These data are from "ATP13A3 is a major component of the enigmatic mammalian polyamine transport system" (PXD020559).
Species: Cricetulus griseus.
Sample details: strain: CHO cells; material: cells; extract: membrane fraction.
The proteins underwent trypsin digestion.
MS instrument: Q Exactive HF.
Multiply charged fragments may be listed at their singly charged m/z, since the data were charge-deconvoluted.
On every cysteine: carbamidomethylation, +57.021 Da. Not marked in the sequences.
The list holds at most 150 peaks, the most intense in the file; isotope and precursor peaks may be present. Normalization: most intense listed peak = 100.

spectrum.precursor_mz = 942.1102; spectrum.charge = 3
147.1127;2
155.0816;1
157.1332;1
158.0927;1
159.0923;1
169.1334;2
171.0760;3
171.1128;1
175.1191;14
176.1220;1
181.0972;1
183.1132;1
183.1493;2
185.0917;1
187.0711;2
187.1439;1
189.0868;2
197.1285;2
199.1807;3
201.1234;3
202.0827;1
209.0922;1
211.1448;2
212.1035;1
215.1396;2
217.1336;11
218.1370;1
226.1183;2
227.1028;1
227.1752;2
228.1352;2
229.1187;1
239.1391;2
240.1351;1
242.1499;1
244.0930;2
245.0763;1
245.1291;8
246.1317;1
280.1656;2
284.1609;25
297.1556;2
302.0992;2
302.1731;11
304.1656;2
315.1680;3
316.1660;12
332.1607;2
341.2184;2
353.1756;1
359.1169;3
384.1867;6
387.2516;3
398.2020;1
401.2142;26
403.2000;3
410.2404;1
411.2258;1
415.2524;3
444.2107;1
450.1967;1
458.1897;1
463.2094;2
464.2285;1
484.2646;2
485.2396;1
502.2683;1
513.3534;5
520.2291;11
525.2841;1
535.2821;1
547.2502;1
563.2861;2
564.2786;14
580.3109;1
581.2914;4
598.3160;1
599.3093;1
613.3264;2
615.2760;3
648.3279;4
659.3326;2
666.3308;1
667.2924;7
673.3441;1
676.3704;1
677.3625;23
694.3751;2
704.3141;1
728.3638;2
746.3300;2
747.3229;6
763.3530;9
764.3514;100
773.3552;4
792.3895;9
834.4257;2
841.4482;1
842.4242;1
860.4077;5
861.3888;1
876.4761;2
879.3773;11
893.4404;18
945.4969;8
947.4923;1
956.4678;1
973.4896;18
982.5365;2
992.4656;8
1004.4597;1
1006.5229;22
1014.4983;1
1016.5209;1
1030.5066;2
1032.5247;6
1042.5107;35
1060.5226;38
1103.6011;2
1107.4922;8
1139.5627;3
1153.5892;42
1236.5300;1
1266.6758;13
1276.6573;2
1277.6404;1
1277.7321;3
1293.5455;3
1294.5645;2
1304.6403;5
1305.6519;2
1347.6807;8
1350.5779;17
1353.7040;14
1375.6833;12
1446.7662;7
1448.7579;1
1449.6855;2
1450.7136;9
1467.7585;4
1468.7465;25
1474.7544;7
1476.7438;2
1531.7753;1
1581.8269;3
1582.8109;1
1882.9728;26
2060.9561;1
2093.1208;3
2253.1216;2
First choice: (pyro)-QPPWRDPLSPFAVGGEDLDPFGCQR - very strong
Elemental formula: C127H182N34O38S; Precursor error: +0.4 ppm; Residues whose order the peaks leave open: Q1-P2, P3-R5, P10-F11, C23-Q24
Interpreted peaks: [(158.0927, "y1-NH3"), (159.0923, "W immonium"), (171.1128, "int(AV)"), (175.1191, "y1"), (176.1220, "y1 13C"), (181.0972, "a2"), (183.1132, "int(LS-H2O)"), (183.1493, "int(PL-CO)"), (185.0917, "int(SP)"), (187.0711, "int(GE)"), (201.1234, "int(LS)"), (209.0922, "b2"), (211.1448, "int(PL)"), (217.1336, "int(PF-CO)"), (218.1370, "int(PF-CO) 13C"), (228.1352, "int(AVG)"), (229.1187, "int(DL)"), (244.0930, "int(GGE)"), (245.0763, "int(ED)"), (245.1291, "int(PF)"), (246.1317, "int(PF) 13C"), (302.0992, "int(GED)"), (316.1660, "int(PFA)"), (332.1607, "int(SPF)"), (403.2000, "int(SPFA)"), (463.2094, "y3"), (520.2291, "y4"), (648.3279, "b5"), (667.2924, "y5"), (746.3300, "b6-NH3"), (747.3229, "y6-NH3"), (763.3530, "b6"), (764.3514, "y6"), (860.4077, "b7"), (879.3773, "y7"), (945.4969, "a8"), (956.4678, "b8-NH3"), (973.4896, "b8"), (992.4656, "y8"), (1032.5247, "a9"), (1042.5107, "b9-H2O"), (1060.5226, "b9"), (1107.4922, "y9"), (1139.5627, "b10-H2O"), (1236.5300, "y10"), (1276.6573, "a11"), (1293.5455, "y11"), (1304.6403, "b11"), (1305.6519, "b11 13C"), (1347.6807, "a12"), (1350.5779, "y12"), (1375.6833, "b12"), (1474.7544, "b13"), (1531.7753, "b14"), (2060.9561, "b19")]